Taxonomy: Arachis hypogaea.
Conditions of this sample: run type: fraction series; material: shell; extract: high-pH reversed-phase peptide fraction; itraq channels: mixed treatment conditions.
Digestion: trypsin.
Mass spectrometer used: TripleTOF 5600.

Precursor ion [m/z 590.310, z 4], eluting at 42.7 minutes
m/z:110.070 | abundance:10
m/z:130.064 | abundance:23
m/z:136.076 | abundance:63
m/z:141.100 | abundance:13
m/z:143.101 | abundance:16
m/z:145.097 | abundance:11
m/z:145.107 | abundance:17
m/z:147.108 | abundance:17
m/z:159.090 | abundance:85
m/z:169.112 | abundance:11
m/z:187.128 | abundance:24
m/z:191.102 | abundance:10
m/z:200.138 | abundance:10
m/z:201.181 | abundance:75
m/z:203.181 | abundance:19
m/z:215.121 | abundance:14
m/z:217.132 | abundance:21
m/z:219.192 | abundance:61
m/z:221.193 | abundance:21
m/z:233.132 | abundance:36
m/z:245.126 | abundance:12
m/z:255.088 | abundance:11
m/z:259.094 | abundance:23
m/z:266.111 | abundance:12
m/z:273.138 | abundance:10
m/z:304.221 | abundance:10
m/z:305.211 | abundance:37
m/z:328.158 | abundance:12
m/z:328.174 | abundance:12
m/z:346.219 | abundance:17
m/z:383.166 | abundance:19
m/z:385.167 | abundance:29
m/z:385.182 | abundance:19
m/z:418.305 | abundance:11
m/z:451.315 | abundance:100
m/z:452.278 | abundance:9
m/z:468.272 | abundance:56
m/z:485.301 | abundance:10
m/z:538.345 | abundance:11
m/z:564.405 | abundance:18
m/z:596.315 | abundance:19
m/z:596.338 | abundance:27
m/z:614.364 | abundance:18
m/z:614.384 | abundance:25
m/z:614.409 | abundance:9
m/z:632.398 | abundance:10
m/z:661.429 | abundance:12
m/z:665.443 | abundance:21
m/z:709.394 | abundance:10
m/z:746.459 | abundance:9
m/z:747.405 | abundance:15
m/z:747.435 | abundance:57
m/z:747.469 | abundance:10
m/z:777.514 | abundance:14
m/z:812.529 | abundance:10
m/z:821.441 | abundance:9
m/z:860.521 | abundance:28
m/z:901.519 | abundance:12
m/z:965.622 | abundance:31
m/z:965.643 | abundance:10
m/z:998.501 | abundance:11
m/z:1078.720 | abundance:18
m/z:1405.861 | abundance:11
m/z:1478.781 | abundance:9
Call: (itraq8)-YQISSDSWWSSLYK(itraq8) (confidence 0.90)
Mods: an iTRAQ 8-plex tag on the N-terminus and an iTRAQ 8-plex tag on K14
Elemental formula: C96[13C]14H160N24[15N]2O31
Theoretical neutral mass: 2357.2153 Da
Matched intensity: 30%
Bonds covered: 6 of 13
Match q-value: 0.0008
Organism: Arachis hypogaea
Explained peaks: 451.315 [y(1) +K(itraq8)], 614.384 [y(2) +Y], 901.519 [y(5) +SSL], 468.272 [b(1) +(itraq8)-Y], 596.338 [b(2) +Q], 998.501 [b(6)], 136.076 [Y immonium], 159.090 [W immonium], 305.211 [cleaved tag]